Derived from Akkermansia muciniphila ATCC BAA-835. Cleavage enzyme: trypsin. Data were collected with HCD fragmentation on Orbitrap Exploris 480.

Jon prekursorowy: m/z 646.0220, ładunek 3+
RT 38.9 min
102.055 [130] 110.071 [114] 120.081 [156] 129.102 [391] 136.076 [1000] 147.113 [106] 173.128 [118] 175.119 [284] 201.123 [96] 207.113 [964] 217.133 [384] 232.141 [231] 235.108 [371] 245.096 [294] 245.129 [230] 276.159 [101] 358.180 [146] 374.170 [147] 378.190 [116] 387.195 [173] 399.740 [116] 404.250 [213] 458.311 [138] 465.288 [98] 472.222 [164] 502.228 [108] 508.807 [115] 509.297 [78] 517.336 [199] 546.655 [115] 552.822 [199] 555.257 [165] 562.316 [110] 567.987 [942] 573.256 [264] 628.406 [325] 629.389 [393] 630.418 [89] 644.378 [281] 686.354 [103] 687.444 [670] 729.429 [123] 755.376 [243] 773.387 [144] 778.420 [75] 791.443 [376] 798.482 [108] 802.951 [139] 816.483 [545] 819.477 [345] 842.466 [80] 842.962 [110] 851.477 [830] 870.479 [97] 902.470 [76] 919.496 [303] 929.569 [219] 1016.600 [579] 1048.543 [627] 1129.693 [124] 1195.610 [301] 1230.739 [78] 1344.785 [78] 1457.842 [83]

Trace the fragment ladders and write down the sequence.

Precursor: m/z 646.0220; charge: 3+; neutral mass: 1935.044 Da.

The y-ion series, read from the C-terminus, with a start of 19.018 (water plus a proton):
y1 147.113: +128.095 = K
y2 276.159: +129.046 = E
y3 404.250: +128.091 = K
y4 517.336: +113.086 = L/I
y5 630.418: +113.082 = L/I
y6 687.444: +57.026 = G
y7 816.483: +129.039 = E
y8 929.569: +113.086 = L/I
y9 1016.600: +87.031 = S
y10 1129.693: +113.093 = L/I
y11 1230.739: +101.046 = T
y12 1344.785: +114.046 = N
Subtract the last y ion from the whole peptide (MH+): 591.27 = a stretch of undetermined residues

These steps get as far as [gap 591.27]NTLSLEGLLKEK, leaving the gaps open. Leu and Ile weigh the same, so both are written L.

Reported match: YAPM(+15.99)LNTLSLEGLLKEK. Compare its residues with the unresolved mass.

YAPM(+15.99)L accounts for the 591.27 gap (calc. 591.273).
Calculated mass 1935.039 Da; observed 1935.044 Da.

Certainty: very high, 99%
Assignments:
102.055 E immonium
129.102 y1-H2O
136.076 Y immonium
147.113 y1
173.128 int LS-CO
201.123 int LS
207.113 a2
235.108 b2
245.096 int PM(+15.99)
276.159 y2
358.180 int PM(+15.99)L
399.740 y7-H2O++
404.250 y3
465.288 y8++
472.222 int PM(+15.99)LN
508.807 y9++
517.336 y4
567.987 y15+++
630.418 y5
686.354 int PM(+15.99)LNTL
687.444 y6
729.429 y13++
798.482 y7-H2O
802.951 y14++
816.483 y7
819.477 y15-CH4SO++
842.466 y15-H2O++
842.962 y15-NH3++
851.477 y15++
929.569 y8
1016.600 y9
1129.693 y10
1230.739 y11
1344.785 y12